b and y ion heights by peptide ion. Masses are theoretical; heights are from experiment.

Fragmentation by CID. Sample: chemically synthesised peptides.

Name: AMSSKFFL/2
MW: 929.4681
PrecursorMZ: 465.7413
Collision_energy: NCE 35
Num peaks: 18
132.102 1 y1
203.085 26 b2
253.126 1 b5++
279.170 4 y2
290.117 4 b3
321.186 1 y5++
364.703 2 y6++
377.149 1 b4
400.194 4 b7++
426.239 2 y3
430.223 4 y7++
505.244 2 b5
554.334 3 y4
641.366 8 y5
652.312 4 b6
728.398 100 y6
799.381 16 b7
859.438 1 y7

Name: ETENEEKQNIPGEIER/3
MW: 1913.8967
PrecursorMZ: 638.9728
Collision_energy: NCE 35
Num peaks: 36
231.098 1 b2
302.158 1 y5++
304.162 1 y2
350.685 28 y6++
360.140 1 b3
407.227 1 y7++
417.246 1 y3
430.685 1 b7++
464.248 1 y8++
474.183 1 b4
494.715 1 b8++
528.278 1 y9++
546.288 2 y4
551.736 13 b9++
592.325 1 y10++
603.226 8 b5
603.310 8 y5
608.278 72 b10++
656.804 2 b11++
656.846 2 y11++
685.315 1 b12++
700.362 100 y6
721.368 1 y12++
732.268 5 b6
749.836 1 b13++
778.389 1 y13++
806.378 1 b14++
813.446 1 y7
842.910 1 y14++
860.363 1 b7
893.434 1 y15++
927.489 1 y8
988.422 1 b8
1055.548 1 y9
1102.465 2 b9
1215.549 8 b10

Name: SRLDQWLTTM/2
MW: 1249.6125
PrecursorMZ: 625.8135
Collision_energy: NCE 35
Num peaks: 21
244.140 2 b2
251.106 35 y2
352.154 29 y3
357.224 1 b3
393.698 1 b6++
450.240 6 b7++
465.238 11 y4
472.251 7 b4
500.764 8 b8++
551.288 38 b9++
582.298 3 y9++
600.310 28 b5
651.317 16 y5
779.376 4 y6
786.389 28 b6
894.403 2 y7
899.473 100 b7
1000.521 68 b8
1007.487 3 y8
1101.569 14 b9
1163.588 1 y9

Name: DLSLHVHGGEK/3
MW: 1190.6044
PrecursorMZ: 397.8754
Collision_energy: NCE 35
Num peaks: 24
147.113 1 y1
195.603 1 y4++
229.118 8 b2
264.132 1 y5++
276.155 1 y2
313.666 1 y6++
316.150 3 b3
333.177 1 y3
333.184 1 b6++
382.196 6 y7++
390.198 1 y4
430.225 1 b8++
438.738 4 y8++
458.735 1 b9++
482.254 100 y9++
523.257 2 b10++
527.257 1 y5
538.796 1 y10++
566.293 1 b5
626.326 1 y6
665.362 1 b6
763.385 1 y7
802.421 1 b7
876.469 1 y8